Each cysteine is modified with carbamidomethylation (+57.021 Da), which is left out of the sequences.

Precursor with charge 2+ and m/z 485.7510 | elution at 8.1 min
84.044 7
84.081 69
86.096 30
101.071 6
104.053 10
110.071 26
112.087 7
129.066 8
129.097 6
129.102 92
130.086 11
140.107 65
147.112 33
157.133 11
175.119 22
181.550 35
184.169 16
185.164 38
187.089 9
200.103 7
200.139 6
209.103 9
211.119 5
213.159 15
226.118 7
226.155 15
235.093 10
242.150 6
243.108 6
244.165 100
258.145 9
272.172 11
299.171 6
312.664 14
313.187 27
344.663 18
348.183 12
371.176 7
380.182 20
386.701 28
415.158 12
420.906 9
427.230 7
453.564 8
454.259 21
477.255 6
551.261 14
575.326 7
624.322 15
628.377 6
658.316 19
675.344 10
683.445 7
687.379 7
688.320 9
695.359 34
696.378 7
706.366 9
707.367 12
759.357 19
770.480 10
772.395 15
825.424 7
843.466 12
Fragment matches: 147.112 = y1, 244.165 = y2, 658.316 = y6, 129.066 = b2, 313.187 = b3, 427.230 = b4, 129.102 = y1-H2O, 130.086 = y1-NH3, 226.155 = y2-H2O, 101.071 = a2, 84.044 = immonium Q-NH3, 84.081 = immonium K-NH3
What it could be:
1) AGK[Propionyl]NQGDPK	90%
Molecular formula: C40H67N13O15
Monoisotopic mass: 969.4880 Da
Share of listed intensity explained: 35%
Bonds covered: 5 of 8
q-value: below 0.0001
From protein: Nucleolin (NCL, P19338)
Observed mass: 969.487 Da
Residues the ladder does not order: A1-G2, Q5-D7

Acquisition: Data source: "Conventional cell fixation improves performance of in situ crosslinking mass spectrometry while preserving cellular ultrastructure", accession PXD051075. Species listed for the study: Escherichia coli and Homo sapiens. Experimental condition: strain: A549; material: cells; treatment: 4% formaldehyde fixation; dose: 1 mM labeling reagent; time: 30 min labeling; medium: Ham's F-12K with 10% FBS. Digestion protease: trypsin. The peptide ions were fragmented by HCD; the mass spectrometer was Orbitrap Eclipse.